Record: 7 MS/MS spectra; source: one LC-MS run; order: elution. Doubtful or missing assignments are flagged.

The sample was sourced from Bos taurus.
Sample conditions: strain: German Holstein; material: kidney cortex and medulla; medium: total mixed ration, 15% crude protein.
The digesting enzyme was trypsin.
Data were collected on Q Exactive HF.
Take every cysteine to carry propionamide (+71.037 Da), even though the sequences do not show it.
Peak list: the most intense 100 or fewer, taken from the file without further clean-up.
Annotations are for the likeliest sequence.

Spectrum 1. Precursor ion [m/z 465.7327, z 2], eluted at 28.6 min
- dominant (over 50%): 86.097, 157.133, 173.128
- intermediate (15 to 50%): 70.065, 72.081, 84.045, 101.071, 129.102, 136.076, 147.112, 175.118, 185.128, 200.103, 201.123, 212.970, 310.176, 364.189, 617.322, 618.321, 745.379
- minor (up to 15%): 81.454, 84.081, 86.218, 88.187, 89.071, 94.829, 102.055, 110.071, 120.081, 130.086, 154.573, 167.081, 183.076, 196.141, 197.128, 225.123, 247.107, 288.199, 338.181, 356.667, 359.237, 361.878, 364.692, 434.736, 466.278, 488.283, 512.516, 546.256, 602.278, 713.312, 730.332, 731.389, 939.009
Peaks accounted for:
y1+ +K 147.112
y2+ +Y 310.176
y4+ +YE 602.278
y5+ +Q 730.332
b2+ +SL 201.123
y1-H2O+ 129.102
y1-NH3+ 130.086
y5-NH3+ 713.312
y5-H2O++ 356.667
a2+ 173.128
E-H2O immonium 84.045
K-NH3 immonium 84.081
L/I immonium 86.097
Q immonium 101.071
E immonium 102.055
Y immonium 136.076
Candidates:
  SLQYEYK (prob. 70%)
Neutral mass: 929.451 Da

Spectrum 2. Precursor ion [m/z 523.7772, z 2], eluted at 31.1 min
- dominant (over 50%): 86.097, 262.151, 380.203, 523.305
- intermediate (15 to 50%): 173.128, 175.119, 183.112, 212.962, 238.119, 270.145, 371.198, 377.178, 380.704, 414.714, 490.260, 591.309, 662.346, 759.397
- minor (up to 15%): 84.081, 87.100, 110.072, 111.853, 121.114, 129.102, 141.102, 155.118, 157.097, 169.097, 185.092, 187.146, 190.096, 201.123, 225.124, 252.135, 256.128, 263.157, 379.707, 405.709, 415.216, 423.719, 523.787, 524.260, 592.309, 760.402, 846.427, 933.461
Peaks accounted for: no ion series assigned
Candidates: unidentified
Neutral mass: 1045.540 Da

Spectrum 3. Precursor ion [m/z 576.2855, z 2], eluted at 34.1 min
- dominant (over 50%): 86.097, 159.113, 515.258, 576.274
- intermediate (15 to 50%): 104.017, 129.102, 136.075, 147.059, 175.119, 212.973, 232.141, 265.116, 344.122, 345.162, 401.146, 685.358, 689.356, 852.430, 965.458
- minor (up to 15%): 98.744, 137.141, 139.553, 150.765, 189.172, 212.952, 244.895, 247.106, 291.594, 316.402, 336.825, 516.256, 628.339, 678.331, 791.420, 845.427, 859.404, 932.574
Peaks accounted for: no ion series assigned
Candidates: no confident match
Neutral mass: 1150.556 Da

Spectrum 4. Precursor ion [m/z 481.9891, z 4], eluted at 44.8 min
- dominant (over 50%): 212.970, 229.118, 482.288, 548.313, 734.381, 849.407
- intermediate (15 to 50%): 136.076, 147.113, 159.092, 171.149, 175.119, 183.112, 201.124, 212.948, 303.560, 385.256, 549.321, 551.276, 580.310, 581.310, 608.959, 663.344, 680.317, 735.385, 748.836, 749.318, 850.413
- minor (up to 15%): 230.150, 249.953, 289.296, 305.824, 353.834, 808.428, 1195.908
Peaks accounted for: no ion series assigned
Candidates: none found
Neutral mass: 1923.927 Da

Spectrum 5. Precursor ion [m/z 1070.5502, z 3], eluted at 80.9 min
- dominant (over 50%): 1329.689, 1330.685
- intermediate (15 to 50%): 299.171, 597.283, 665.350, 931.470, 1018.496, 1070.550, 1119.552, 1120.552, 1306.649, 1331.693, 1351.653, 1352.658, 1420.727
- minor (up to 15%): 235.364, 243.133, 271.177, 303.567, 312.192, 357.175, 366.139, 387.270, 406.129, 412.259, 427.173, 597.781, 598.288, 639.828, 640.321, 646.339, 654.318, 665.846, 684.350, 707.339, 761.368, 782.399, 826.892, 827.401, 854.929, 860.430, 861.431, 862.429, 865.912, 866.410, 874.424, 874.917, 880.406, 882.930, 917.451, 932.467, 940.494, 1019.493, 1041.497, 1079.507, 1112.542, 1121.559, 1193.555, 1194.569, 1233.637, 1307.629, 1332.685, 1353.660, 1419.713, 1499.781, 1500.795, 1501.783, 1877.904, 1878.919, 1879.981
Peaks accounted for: no ion series assigned
Candidates: no reliable match
Neutral mass: 3208.629 Da

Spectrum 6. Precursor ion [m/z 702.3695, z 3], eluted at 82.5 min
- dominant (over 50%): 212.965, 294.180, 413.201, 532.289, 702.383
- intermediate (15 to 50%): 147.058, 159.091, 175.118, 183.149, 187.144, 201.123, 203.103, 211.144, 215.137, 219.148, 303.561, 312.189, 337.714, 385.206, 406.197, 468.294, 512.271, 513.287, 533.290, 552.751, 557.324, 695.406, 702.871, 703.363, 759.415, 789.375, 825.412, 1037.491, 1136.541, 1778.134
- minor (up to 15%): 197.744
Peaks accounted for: no ion series assigned
Candidates: no peptide assigned
Neutral mass: 2104.087 Da

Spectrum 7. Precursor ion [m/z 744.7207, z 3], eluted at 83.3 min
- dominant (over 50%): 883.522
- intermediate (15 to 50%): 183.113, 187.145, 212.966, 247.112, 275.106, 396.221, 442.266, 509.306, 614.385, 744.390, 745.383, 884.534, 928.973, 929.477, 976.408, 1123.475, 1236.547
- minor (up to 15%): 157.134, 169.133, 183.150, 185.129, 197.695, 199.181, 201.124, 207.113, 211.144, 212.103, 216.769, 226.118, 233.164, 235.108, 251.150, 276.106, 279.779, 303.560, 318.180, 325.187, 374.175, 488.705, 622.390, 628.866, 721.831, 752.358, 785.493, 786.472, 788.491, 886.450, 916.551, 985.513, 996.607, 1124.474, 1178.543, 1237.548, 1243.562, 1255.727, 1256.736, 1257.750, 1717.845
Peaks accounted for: no ion series assigned
Candidates: no peptide assigned
Neutral mass: 2231.140 Da